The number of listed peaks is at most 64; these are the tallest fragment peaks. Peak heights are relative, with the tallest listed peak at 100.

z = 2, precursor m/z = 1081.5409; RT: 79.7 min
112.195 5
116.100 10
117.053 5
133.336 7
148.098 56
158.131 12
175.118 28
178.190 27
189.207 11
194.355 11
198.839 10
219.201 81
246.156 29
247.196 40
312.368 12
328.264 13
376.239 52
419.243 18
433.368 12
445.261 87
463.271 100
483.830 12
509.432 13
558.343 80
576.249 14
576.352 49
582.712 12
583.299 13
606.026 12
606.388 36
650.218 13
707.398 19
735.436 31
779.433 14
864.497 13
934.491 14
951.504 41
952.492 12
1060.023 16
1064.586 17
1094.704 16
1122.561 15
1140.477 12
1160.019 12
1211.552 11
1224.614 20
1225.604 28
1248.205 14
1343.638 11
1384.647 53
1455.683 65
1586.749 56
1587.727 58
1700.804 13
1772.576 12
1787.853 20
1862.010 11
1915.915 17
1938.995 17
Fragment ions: 175.118 [y1] | 246.156 [y2] | 606.388 [y5] | 735.436 [y6] | 951.504 [y8] | 1064.586 [y9] | 1224.614 [y10] | 1384.647 [y11] | 1455.683 [y12] | 1586.749 [y13] | 247.196 [b2] | 376.239 [b3] | 463.271 [b4] | 576.352 [b5] | 707.398 [b6] | 934.491 [y8-NH3] | 445.261 [b4-H2O] | 558.343 [b5-H2O] | 219.201 [a2]
Interpretation: [+32.0564]-TLESIMAC[+57.0215]C[+57.0215]LSEEAK[+32.0564]EAR, high, 90%
Modified residues: a deuterated dimethyl label on the N-terminus, carbamidomethylation on C8, carbamidomethylation on C9 and a deuterated dimethyl label on K15; Chemical formula: C88H144[2H]8N24O32S3; Monoisotopic mass: 2161.0669 Da; Matched intensity: 59%; Backbone bonds with an ion: 13 of 17; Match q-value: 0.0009; Protein match: Guanine nucleotide-binding protein G(q) subunit alpha (Gnaq, P21279); Protein positions: 2-19; Organism: Mus musculus; Precursor neutral mass: 2161.067 Da; Order taken from the database: T1-L2, S11-E12, A14-E16

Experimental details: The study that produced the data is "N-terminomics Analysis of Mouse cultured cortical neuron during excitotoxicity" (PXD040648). organism=Mus musculus. Sample details: strain: C57BL/6; material: primary cortical neurons (embryonic, 7 days in vitro); medium: neurobasal medium with B27; extract: N-terminal peptide enrichment (TAILS); fraction: fraction 2. Proteins were proteolysed with trypsin. Fragmentation was carried out by HCD, with LTQ Orbitrap as the instrument.